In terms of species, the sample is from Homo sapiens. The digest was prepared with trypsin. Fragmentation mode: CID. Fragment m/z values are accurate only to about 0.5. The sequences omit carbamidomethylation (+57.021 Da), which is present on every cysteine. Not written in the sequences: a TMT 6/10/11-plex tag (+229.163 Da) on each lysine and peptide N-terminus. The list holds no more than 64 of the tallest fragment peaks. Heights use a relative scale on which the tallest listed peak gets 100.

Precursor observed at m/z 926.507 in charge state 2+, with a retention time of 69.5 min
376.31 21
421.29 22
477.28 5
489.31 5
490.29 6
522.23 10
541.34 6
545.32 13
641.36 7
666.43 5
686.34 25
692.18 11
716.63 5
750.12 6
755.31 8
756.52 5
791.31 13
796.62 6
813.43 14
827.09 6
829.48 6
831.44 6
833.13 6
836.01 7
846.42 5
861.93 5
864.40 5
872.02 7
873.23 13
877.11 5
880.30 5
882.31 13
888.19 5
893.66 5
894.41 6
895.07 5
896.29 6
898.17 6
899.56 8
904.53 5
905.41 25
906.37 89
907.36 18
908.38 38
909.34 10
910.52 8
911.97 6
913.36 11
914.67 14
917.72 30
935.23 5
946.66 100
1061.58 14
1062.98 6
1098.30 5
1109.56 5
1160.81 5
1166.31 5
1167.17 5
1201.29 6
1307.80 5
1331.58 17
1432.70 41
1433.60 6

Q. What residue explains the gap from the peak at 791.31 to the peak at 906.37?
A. gap=115.06; residue=aspartate (D); residue mass=115.03

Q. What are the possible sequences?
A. WEFVDPYPVNK
ID confidence: 99%

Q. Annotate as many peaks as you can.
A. y1 376.31, y2 490.29, y7-H2O++ 522.23, b2 545.32, y4 686.34, b3 692.18, b4 791.31, y5-H2O 831.44, b5 906.37, b5 M+1 907.36, p-H2O++ 917.72, y6 946.66, y7 1061.58, y8 1160.81, y9 1307.80

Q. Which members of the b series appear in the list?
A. b2, b3, b4 and b5.